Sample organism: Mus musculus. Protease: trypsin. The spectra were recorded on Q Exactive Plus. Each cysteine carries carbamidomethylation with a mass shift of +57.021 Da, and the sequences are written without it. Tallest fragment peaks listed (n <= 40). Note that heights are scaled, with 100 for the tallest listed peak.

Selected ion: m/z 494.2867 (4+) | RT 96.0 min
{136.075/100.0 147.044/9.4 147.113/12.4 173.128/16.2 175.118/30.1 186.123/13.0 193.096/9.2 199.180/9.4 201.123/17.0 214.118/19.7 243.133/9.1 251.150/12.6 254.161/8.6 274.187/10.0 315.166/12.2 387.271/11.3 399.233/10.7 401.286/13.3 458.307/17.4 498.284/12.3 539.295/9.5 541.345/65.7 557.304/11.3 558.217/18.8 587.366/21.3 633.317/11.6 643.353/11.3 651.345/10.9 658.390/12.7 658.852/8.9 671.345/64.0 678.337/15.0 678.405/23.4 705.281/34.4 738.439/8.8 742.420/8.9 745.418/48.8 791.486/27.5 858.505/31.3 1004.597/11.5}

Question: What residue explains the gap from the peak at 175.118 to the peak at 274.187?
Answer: Delta = 99.069; match: valine (V) (residue mass 99.068).

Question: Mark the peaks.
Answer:
175.118	y1 +R
274.187	y2 +V
387.271	y3 +I
541.345	y5 +PG
678.405	y6 +H
791.486	y7 +L
1004.597	y9 +NV
399.233	b3 +RLE
557.304	b5 +GT
671.345	b6 +N
539.295	b5-18
643.353	a6
315.166	internal-TNV

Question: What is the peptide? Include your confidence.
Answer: RLEGTNVTVNVLHPGIVR
Posterior probability: 99%
Next best: none close

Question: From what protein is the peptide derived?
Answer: Retinol dehydrogenase 14 (Rdh14, Q9ERI6), residues 232 to 249.

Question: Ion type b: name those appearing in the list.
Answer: b3, b5 and b6.

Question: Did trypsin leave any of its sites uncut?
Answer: 1 left uncut: after R1.

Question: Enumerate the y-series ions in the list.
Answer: y1, y2, y3, y5, y6, y7 and y9.